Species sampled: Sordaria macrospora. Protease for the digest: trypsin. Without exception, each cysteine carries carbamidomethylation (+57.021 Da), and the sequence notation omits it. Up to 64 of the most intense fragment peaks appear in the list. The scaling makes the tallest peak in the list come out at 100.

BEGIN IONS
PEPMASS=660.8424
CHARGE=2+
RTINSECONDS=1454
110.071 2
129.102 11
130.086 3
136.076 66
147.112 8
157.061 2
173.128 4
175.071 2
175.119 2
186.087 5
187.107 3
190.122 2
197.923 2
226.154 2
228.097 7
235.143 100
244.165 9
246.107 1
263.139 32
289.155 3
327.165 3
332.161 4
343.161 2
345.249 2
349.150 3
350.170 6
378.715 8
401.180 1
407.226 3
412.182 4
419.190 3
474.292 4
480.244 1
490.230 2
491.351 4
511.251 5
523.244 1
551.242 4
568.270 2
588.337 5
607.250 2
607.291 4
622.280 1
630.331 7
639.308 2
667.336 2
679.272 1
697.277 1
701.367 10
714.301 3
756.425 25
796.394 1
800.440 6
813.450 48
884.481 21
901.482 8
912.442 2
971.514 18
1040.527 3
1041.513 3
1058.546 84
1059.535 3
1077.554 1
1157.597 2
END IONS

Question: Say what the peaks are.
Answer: 147.112 (y1 +K), 345.249 (y3 +VV), 474.292 (y4 +E), 588.337 (y5 +N), 756.425 (y7 +PA), 378.715 (y7^2+), 813.450 (y8 +G), 407.226 (y8^2+), 884.481 (y9 +A), 971.514 (y10 +S), 1058.546 (y11 +S), 263.139 (b2 +YV), 350.170 (b3 +S), 129.102 (y1-18), 130.086 (y1-17), 1040.527 (y11-18), 1041.513 (y11-17), 332.161 (b3-18), 419.190 (b4-18), 490.230 (b5-18), 235.143 (a2), 157.061 (int SS-18), 175.071 (int SS), 186.087 (int AN), 187.107 (int VS), 228.097 (int SSA-18), 246.107 (int SSA), 343.161 (int NEV), 412.182 (int PANE), 511.251 (int PANEV), 136.076 (imm Y)

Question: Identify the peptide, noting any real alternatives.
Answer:
1. YVSSAGPANEVVK: 99%

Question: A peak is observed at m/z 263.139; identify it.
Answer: Assignment for m/z 263.139: b2, i.e. the first 2 residues (YV), charge 1+.

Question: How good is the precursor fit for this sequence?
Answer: Calculated m/z: 660.8433; error: -1.4 ppm.

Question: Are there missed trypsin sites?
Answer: None.

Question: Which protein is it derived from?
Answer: Putative tetrahydroxynaphthalene reductase (teh, A7DWM4), residues 43 to 55.